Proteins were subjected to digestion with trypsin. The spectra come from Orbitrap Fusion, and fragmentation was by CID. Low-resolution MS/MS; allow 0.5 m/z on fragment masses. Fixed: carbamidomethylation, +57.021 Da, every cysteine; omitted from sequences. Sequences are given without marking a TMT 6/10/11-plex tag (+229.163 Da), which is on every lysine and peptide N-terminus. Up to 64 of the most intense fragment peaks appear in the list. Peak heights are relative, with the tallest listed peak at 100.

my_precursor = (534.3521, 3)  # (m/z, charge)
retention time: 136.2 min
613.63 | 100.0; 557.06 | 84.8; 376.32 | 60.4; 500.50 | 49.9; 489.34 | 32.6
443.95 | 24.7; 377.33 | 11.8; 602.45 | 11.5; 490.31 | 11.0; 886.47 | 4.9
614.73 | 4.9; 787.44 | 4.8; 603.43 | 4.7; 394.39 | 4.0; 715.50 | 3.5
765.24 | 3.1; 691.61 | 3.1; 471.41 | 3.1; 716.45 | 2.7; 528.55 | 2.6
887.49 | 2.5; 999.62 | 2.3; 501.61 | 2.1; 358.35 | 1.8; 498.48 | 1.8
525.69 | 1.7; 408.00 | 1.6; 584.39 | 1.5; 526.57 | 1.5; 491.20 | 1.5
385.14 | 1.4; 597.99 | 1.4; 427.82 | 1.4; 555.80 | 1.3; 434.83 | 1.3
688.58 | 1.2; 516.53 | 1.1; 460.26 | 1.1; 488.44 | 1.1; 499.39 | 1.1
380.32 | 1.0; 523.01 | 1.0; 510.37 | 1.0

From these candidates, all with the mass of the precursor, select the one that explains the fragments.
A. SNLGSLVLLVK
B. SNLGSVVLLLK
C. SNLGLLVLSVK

B. Tally of matched b and y ions: 3 for A, 11 for B and 4 for C.

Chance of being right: 0.99
Marked peaks: y1 (376.32); y2 (489.34); y3 (602.45); y4 (715.50); b6 (787.44); b6^2 (394.39); b7 (886.47); b7^2 (443.95); b8 (999.62); b8^2 (500.50); b9^2 (557.06); b10^2 (613.63); y2-H2O (471.41); p-H2O^3 (528.55); y1 iso1 (377.33); y2 iso1 (490.31); y3 iso1 (603.43); b7 iso1 (887.49)